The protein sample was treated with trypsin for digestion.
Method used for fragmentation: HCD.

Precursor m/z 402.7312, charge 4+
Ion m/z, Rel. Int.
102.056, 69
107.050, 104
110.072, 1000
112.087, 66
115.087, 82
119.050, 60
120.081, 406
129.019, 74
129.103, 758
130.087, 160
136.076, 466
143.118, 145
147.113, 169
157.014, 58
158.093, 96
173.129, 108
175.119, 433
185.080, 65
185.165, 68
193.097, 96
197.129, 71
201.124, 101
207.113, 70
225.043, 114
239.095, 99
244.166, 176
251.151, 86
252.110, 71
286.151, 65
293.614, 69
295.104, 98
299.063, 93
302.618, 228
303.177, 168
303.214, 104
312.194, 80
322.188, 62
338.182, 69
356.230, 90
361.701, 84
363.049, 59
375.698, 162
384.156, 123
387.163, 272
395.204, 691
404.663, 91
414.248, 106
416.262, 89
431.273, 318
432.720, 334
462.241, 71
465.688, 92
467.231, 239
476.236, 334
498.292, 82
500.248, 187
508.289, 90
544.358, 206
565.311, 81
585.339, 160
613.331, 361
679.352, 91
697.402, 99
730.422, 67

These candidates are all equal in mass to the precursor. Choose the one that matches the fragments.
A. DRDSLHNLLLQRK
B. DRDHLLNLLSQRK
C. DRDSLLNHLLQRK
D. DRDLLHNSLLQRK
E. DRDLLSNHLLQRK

Option D: DRDLLHNSLLQRK.

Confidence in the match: secure
Explained peaks: y1 = 147.113 | y2 = 303.214 | y3 = 431.273 | y4 = 544.358 | y8^2+ = 498.292 | b3 = 387.163 | b4 = 500.248 | b5 = 613.331 | b6^2+ = 375.698 | b7^2+ = 432.720 | b8^2+ = 476.236 | y1-H2O = 129.103 | y1-NH3 = 130.087 | y3-NH3 = 414.248 | b3-H2O^2+ = 185.080 | b8-H2O^2+ = 467.231 | a5 = 585.339 | immonium H = 110.072 | immonium R-NH3 = 112.087
Likely co-fragmented peptide: KLNIGGGGLGYR (3+, m/z 402.23): y1 = 175.119 | y2 = 338.182 | b3 = 356.230 | y3 = 395.204 | y4 = 508.289 | y5 = 565.311 | y7 = 679.352 | b8 = 697.402